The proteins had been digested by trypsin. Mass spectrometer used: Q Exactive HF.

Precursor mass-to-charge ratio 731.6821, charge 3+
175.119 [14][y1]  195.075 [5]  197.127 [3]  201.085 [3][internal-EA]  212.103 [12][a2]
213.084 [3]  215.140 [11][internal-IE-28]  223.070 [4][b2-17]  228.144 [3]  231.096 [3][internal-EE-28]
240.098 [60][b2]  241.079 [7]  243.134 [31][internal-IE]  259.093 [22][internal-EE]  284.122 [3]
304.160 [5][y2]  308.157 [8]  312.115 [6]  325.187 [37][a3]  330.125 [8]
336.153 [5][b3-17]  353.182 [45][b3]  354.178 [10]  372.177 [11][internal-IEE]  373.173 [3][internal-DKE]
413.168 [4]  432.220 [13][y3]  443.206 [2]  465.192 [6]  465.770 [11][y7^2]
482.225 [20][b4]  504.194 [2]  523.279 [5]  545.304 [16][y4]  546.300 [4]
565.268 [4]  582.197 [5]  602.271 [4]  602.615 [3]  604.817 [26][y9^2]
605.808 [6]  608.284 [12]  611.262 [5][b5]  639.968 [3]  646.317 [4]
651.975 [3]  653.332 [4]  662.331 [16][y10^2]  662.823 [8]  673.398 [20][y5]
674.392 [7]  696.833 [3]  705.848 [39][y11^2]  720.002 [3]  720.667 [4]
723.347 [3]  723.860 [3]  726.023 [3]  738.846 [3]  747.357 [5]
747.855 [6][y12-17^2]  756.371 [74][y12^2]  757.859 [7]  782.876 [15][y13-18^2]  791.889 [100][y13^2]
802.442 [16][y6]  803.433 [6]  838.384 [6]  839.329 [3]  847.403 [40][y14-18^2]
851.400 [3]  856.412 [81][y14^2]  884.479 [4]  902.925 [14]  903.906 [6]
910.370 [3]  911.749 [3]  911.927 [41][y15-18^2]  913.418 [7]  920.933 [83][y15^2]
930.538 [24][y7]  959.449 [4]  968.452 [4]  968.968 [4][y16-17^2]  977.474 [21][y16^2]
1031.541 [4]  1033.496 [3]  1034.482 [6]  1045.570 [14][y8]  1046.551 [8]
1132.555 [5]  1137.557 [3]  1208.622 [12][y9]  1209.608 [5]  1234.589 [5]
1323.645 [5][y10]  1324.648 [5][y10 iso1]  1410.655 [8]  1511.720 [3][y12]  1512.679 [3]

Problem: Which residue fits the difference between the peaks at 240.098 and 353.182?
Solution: Gap: 113.084 | Match: leucine or isoleucine (L/I) | Residue mass: 113.084

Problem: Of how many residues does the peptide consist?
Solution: 18 residues.

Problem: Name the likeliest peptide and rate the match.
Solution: [Gln->pyro-Glu]-QQIEEATSDYDKEKLQER (prob. 0.99)

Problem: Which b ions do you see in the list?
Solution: b2, b3, b4 and b5.

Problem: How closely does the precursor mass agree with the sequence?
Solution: Since the calculated m/z is 731.6817, the error works out to +0.5 ppm.

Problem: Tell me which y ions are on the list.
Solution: y1, y2, y3, y4, y5, y6, y7, y8, y9, y10, y11, y12, y13, y14, y15 and y16.

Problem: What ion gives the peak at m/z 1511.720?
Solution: Ion: y12. m/z: 1511.720. Corresponds to the last 12 residues (TSDYDKEKLQER), charge 1+.